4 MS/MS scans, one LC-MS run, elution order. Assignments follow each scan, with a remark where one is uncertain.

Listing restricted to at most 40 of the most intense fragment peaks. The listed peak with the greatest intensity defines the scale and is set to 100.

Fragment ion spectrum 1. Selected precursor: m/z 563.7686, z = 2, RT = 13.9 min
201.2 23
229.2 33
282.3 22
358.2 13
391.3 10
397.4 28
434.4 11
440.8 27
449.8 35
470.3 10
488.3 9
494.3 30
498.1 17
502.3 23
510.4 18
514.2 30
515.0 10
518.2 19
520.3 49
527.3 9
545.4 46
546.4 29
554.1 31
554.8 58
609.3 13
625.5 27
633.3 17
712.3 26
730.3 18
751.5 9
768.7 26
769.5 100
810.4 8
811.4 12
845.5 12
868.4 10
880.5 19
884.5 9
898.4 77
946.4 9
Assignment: DLEGSDIDTR(+6.02)
Reliability: 99%
Close rivals: none close
Mods: a heavy SILAC label on R10
Intensity explained: 56%
Species: Mus musculus
Annotation: 282.3 [y2+]; 397.4 [y3+]; 510.4 [y4+]; 625.5 [y5+]; 769.5 [y7+]; 898.4 [y8+]; 449.8 [y8++]; 229.2 [b2+]; 358.2 [b3+]; 502.3 [b5+]; 730.3 [b7+]; 845.5 [b8+]; 946.4 [b9+]; 751.5 [y7-H2O+]; 880.5 [y8-H2O+]; 201.2 [a2+]; 712.3 [y6+ or b7-H2O+]; 554.8 [precursor-H2O++]

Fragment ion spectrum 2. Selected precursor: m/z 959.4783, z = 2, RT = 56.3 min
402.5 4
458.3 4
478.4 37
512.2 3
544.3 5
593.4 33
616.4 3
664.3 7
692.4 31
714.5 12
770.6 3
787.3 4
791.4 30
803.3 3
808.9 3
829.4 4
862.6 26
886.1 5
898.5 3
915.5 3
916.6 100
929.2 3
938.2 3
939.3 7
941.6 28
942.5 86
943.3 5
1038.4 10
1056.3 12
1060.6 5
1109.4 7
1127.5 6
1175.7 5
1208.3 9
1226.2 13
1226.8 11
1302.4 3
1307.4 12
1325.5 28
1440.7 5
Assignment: EGETYYDVVAVVDPVTR(+6.02)
Reliability: 90%
Close rivals: none close
Mods: a heavy SILAC label on R17
Intensity explained: 46%
Species: Mus musculus
Annotation: 478.4 [y4+]; 593.4 [y5+]; 692.4 [y6+]; 791.4 [y7+]; 862.6 [y8+]; 1060.6 [y10+]; 1175.7 [y11+]; 1056.3 [b9+]; 1127.5 [b10+]; 1226.8 [b11+]; 1325.5 [b12+]; 1440.7 [b13+]; 886.1 [y16-H2O++]; 939.3 [b8-H2O+]; 1038.4 [b9-H2O+]; 1109.4 [b10-H2O+]; 1208.3 [b11-H2O+]

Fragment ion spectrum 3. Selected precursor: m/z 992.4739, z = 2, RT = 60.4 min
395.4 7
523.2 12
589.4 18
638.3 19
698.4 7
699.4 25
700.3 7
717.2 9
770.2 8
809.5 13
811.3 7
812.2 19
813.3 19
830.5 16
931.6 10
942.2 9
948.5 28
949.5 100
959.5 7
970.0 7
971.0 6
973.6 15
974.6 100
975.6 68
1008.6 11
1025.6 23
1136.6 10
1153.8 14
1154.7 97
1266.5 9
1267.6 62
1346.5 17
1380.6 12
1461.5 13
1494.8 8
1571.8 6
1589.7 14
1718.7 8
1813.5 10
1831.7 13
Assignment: SWDTNLIEC(+57.02)NLDQELK(+6.02)
Reliability: 99%
Close rivals: none close
Mods: carbamidomethylation on C9 and a heavy SILAC label on K16
Intensity explained: 47%
Species: Mus musculus
Annotation: 395.4 [y3+]; 523.2 [y4+]; 638.3 [y5+]; 1025.6 [y8+]; 1154.7 [y9+]; 1267.6 [y10+]; 1380.6 [y11+]; 1494.8 [y12+]; 717.2 [b6+]; 830.5 [b7+]; 959.5 [b8+]; 1346.5 [b11+]; 1461.5 [b12+]; 1589.7 [b13+]; 1718.7 [b14+]; 1831.7 [b15+]; 1136.6 [y9-H2O+]; 699.4 [b6-H2O+]; 812.2 [b7-H2O+]; 942.2 [b8-NH3+]; 1571.8 [b13-H2O+]

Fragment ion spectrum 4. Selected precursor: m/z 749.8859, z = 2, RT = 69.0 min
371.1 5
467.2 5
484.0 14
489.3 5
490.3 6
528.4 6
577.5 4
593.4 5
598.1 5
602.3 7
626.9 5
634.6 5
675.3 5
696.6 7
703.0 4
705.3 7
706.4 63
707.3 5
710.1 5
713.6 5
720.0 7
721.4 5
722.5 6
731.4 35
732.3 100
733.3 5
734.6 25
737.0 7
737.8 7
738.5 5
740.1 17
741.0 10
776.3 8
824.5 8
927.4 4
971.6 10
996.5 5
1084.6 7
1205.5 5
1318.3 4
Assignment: DDLALFC(+57.02)LQELR(+6.02)
Reliability: 80%
Close rivals: none close
Annotation: 824.5 [y6+]; 971.6 [y7+]; 1084.6 [y8+]; 528.4 [b5+]; 675.3 [b6+]; 1205.5 [b10+]

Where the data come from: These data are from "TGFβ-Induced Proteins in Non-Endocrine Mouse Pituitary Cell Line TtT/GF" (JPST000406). Source species: Mus musculus. Recorded for this sample: strain: TtT/GF; material: cultured cells; silac mix: vehicle (light) and TGFβ (heavy); fraction: fraction 1. Digestion enzyme: trypsin. Spectra were acquired on LTQ Orbitrap. Fragment masses are of low resolution, good to about 0.5 m/z.